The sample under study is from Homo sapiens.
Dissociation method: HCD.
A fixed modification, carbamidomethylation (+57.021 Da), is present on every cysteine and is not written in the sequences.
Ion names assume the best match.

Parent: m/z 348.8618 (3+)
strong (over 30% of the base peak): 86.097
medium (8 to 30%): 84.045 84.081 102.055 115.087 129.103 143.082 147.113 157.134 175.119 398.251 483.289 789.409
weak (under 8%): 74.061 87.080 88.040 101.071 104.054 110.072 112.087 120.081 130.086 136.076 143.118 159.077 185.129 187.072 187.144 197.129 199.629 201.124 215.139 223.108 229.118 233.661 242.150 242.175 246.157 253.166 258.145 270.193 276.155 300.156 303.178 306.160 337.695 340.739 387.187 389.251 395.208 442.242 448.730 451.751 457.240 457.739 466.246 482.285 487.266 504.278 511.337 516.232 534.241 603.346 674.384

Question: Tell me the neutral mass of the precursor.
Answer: The value is 1043.564 Da, the product of (m/z − 1.00728) and 3.

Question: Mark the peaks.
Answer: 86.097 imm L/I, 115.087 a2, 84.081 imm K-NH3, 129.103 y1-H2O, 147.113 y1, 789.409 y7, 157.134 internal-AI-CO, 143.082 b2, 674.384 y6, 504.278 y4, 130.086 y1-NH3, 229.118 internal-ID, 395.208 y7++, 603.346 y5, 451.751 y8++, 457.240 internal-VDNK, 201.124 internal-ID-CO, 159.077 internal-DA-CO, 337.695 y6++, 185.129 internal-AI, 74.061 y1++, 187.072 internal-DA, 389.251 y3, 300.156 internal-AID, 88.040 imm D, 487.266 y9++

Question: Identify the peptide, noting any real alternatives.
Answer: AAIDAVDNKK
Confidence: 99%

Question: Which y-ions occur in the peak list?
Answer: y1, y3, y4, y5, y6, y7, y8 and y9.

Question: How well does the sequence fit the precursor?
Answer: +2.3 ppm, based on a calculated m/z of 348.8610.

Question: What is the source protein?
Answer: Ankyrin repeat and IBR domain-containing protein 1 (ANKIB1, Q9P2G1), residues 136 to 145.

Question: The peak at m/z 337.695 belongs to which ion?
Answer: Ion: y6++. m/z: 337.695. Corresponds to the last 6 residues (AVDNKK), charge 2+.